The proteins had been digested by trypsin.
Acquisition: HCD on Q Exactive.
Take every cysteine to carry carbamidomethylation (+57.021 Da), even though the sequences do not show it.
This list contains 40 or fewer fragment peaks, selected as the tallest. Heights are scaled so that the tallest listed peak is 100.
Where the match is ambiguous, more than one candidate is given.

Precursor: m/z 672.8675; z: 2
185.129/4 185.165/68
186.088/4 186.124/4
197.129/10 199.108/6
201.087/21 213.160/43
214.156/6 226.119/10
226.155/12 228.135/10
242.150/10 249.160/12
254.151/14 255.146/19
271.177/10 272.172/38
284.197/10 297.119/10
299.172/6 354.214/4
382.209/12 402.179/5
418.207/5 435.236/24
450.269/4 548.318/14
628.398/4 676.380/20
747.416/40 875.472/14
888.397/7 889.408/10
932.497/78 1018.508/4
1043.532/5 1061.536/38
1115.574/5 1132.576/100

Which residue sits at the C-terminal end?
Arginine [R].

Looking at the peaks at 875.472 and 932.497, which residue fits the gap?
Delta = 57.025; match: glycine (G) (residue mass 57.021).

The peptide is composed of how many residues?
Number of residues: 12.

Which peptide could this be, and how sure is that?
LVAEGQAQLYPR
Chance of being right: 99%
Other possibilities: none close

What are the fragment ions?
- y10, 1132.576
- y8, 932.497
- a2, 185.165
- b2, 213.160
- y6, 747.416
- y2, 272.172
- y9, 1061.536
- y3, 435.236
- int. AE, 201.087
- y5, 676.380
- y2-NH3, 255.146
- y4, 548.318
- y7, 875.472
- b3, 284.197
- int. QL, 242.150
- int. QL-CO, 214.156
- y3-NH3, 418.207
- y9-H2O, 1043.532
- int. GQ, 186.088

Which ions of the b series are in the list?
b2 and b3.

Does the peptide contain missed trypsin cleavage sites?
None present.